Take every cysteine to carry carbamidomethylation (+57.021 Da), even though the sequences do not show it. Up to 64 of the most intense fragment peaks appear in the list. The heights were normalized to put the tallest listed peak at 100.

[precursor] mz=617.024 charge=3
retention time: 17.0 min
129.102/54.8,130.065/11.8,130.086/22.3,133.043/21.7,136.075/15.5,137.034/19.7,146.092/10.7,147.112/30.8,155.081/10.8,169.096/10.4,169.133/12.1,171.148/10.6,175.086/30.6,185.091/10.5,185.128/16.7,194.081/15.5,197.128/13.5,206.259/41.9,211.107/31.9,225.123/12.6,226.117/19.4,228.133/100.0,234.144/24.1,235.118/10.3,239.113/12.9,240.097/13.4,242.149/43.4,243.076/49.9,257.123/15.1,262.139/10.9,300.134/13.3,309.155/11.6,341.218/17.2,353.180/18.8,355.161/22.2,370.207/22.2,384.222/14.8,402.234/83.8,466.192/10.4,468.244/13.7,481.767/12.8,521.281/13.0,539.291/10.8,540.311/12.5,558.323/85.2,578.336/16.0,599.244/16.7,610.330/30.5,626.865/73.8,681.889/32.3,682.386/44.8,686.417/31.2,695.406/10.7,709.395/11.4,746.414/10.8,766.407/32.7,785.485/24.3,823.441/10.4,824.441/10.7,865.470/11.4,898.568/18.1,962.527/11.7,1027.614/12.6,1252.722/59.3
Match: VQLQQPGAELVKPGASVK
Match confidence: near certain, 99%
Elemental formula: C82H141N23O25 | Calculated monoisotopic mass: 1848.0469 Da | Share of listed intensity explained: 54% | Precursor neutral mass: 1848.050 Da | Peptide ends: one end was not made by the enzyme | Order not shown by the fragments: V1-Q2, G7-A8, P13-V17
Matched peaks:
ion	m/z
y1-H2O	129.10
y1-NH3	130.09
y1	147.11
internal-PG	155.08
b2-NH3	211.11
internal-QP	226.12
b2	228.13
internal-QL	242.15
internal-QQ	257.12
b3	341.22
internal-PGAE	355.16
internal-QLQ	370.21
internal-PGAEL	468.24
y6-H2O	540.31
y6	558.32
y12++	578.34
y13++	626.87
y14-H2O++	681.89
y14-NH3++	682.39
y7	686.42
y15-NH3++	746.41
y8	785.49
y9	898.57
y10	1027.61
y13	1252.72

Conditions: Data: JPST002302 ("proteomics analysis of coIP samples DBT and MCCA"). Organism of origin: Mus musculus. Recorded for this sample: genotype: wild type; treatment: IgG control pull-down. Proteins were proteolysed with trypsin. The peptide ions were fragmented by HCD; the mass spectrometer was Q Exactive.